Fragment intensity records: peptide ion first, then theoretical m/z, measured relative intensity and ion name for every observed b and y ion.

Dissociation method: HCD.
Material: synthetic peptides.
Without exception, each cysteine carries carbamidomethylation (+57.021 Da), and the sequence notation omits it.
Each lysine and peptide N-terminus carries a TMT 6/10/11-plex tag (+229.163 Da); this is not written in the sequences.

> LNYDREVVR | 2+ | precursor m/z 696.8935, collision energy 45
(175.119 | 100) = y1
(274.187 | 8) = y2
(329.703 | 4) = y5++
(343.254 | 22) = b1
(373.256 | 17) = y3
(446.248 | 8) = b5++
(457.297 | 27) = b2
(502.298 | 23) = y4
(510.769 | 6) = b6++
(560.303 | 4) = b7++
(620.361 | 13) = b3
(658.399 | 12) = y5
(735.387 | 30) = b4
(891.489 | 3) = b5
(1020.531 | 4) = b6

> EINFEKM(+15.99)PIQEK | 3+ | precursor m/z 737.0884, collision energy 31
(359.213 | 45) = b1
(376.276 | 41) = y1
(422.260 | 9) = y5++
(472.297 | 23) = b2
(505.318 | 27) = y2
(586.340 | 18) = b3
(610.358 | 73) = b6++
(633.377 | 55) = y3
(674.407 | 36) = y7++
(683.876 | 91) = b7++
(733.408 | 9) = b4
(738.928 | 9) = y8++
(746.461 | 9) = y4
(788.944 | 27) = b9++
(812.463 | 9) = y9++
(843.514 | 100) = y5
(852.973 | 14) = b10++
(862.451 | 36) = b5
(869.484 | 18) = y10++
(917.495 | 18) = b11++
(926.026 | 23) = y11++
(990.549 | 32) = y6
(1219.709 | 5) = b6
(1366.744 | 5) = b7

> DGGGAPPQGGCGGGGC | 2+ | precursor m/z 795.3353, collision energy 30
(179.048 | 15) = y1
(236.070 | 9) = y2
(293.091 | 6) = y3
(345.197 | 3) = b1
(350.113 | 5) = y4
(407.134 | 12) = y5
(516.262 | 11) = b4
(567.165 | 5) = y6
(587.299 | 100) = b5
(624.186 | 4) = y7
(681.208 | 8) = y8
(684.351 | 6) = b6
(809.266 | 2) = y9
(906.319 | 7) = y10
(909.463 | 16) = b8
(966.484 | 7) = b9
(1003.372 | 73) = y11
(1023.506 | 8) = b10
(1183.536 | 8) = b11
(1240.558 | 3) = b12
(1297.579 | 4) = b13
(1354.601 | 2) = b14